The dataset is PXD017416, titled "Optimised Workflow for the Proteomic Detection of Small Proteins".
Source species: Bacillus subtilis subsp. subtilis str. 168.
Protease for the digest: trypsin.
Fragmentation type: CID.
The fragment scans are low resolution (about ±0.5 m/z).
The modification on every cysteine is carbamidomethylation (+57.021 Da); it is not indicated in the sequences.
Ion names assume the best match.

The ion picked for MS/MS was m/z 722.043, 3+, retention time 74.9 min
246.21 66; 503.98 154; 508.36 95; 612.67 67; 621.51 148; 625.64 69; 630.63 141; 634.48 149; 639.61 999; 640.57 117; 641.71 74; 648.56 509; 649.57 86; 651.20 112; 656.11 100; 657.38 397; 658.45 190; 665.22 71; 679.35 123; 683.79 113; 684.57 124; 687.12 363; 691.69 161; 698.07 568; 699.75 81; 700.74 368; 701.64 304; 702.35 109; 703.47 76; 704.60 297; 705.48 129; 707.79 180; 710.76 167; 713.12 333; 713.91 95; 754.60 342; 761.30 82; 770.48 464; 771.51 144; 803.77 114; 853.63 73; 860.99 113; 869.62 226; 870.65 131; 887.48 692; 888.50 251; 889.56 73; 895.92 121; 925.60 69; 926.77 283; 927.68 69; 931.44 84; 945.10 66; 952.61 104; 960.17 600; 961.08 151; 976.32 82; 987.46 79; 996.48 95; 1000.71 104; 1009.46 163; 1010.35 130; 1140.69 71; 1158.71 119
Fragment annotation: y2 at 246.21, y6 at 657.38, y7 at 770.48, y8 at 869.62, y12²⁺ at 639.61, y15²⁺ at 803.77, y16²⁺ at 860.99, y17²⁺ at 926.77, y18²⁺ at 976.32, y18³⁺ at 651.20, b9 at 887.48, b12 at 1158.71, b13²⁺ at 648.56, b14²⁺ at 698.07, b15²⁺ at 754.60, b18²⁺ at 895.92, b19²⁺ at 960.17, b20²⁺ at 1009.46, b12-H2O at 1140.69, b20-H2O²⁺ or b10 at 1000.71, y6 iso1 at 658.45, y7 iso1 at 771.51, y8 iso1 at 870.65, b9 iso1 at 888.50
Top candidate: GGVVMDGRDIGTHVLPNAEVK, 99%
Modifications: none
Monoisotopic mass: 2163.1106 Da
Backbone bonds with an ion: 12 of 20
Observed mass: 2163.107 Da
Residues the ladder does not order: G1-V3, G7-D9, I10-T12, P16-A18